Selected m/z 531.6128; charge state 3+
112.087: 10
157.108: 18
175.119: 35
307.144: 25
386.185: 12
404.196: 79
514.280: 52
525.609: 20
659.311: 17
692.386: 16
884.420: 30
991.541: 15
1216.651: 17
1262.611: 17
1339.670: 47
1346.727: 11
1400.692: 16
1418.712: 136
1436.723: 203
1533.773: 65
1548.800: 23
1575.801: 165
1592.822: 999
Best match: RPPTTRPQGPQSDR (99%)
Formula: C65H109N25O22 | Calculated mass: 1591.8179 Da | Precursor mass error: -0.8 ppm | Intensity explained: 78% | Bond coverage: 7 of 13 | Neutral mass: 1591.817 Da
Annotated peaks: 112.09 R-NH3 immonium, 157.11 y1-H2O, 175.12 y1, 525.61 precursor-H2O 3+, 659.31 y6, 692.39 b6-NH3, 884.42 y8, 991.54 b9, 1216.65 b11, 1339.67 y12, 1400.69 b13-H2O, 1418.71 b13, 1436.72 y13, 1592.82 precursor

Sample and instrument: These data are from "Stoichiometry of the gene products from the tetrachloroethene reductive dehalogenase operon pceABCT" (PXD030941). Enzyme: trypsin. What were the spectra measured on? Orbitrap Exploris 480.